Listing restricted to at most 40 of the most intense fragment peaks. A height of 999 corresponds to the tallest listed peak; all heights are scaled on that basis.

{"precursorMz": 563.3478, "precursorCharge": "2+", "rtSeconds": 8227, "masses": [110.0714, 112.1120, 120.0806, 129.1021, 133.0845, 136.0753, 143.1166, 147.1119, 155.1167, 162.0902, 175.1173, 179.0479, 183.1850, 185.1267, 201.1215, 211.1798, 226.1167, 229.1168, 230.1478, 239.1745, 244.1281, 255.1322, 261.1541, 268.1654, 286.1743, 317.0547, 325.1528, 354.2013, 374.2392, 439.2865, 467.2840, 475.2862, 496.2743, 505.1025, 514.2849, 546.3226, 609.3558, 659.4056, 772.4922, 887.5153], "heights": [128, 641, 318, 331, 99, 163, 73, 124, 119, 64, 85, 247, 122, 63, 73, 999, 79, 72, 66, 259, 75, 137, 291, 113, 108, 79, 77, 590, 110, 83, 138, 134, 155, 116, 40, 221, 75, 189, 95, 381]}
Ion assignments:
129.10 y1-H2O
147.11 y1
185.13 int(IA)
201.12 int(LD-CO)
211.18 a2
229.12 int(LD)
239.17 b2
244.13 y2-NH3
261.15 y2
268.17 int(IAT-H2O)
286.17 int(IAT)
354.20 b3
374.24 y3
439.29 a4
467.28 b4
475.29 y4
546.32 y5
659.41 y6
772.49 y7
887.52 y8
Hits: {"[+26.0157]-VLDIIATINK": 0.85, "other": 0.15}
Error: +0.5 ppm
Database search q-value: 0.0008
Protein: Beta-hexosaminidase subunit beta (HEXB, P07686)
Residues: 391-400
Species: Homo sapiens
Order not shown by the fragments: V1-L2

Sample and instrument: Species of origin: Homo sapiens. Sample conditions: strain: LN308 glioblastoma cell line; material: conditioned medium (secretome); medium: serum-free DMEM; extract: ethanol-precipitated proteins, tryptic digest. Digestion: trypsin. MS/MS on Q Exactive, fragmentation by HCD.